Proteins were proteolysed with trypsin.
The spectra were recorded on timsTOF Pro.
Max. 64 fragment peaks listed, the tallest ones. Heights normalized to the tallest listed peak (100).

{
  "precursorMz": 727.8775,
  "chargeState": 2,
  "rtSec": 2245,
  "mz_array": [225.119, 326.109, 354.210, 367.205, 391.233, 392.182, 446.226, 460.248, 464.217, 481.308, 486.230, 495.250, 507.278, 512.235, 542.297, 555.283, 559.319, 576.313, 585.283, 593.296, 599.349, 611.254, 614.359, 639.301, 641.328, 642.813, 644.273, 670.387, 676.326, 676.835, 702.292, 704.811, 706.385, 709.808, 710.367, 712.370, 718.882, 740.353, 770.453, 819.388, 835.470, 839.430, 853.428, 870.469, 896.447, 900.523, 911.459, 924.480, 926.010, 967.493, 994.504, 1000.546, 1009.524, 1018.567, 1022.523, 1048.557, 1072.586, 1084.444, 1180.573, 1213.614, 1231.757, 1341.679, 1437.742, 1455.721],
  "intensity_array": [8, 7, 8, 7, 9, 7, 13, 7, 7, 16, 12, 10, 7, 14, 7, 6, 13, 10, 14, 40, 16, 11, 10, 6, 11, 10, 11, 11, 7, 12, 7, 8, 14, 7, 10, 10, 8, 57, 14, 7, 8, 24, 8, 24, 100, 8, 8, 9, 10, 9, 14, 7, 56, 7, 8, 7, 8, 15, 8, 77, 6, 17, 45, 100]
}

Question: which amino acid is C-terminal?
K, that is, lysine.

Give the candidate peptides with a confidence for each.
LQGFLGVFPEYGK, 99%

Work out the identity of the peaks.
y8 (896.45) | y11 (1213.61) | y6 (740.35) | y9 (1009.52) | y5 (593.30) | y7 (839.43) | y12 (1341.68) | b5 (559.32) | precursor-H2O^2+ (718.88) | b2-NH3 (225.12) | b5-NH3 (542.30)

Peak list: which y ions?
y5, y6, y7, y8, y9, y11 and y12.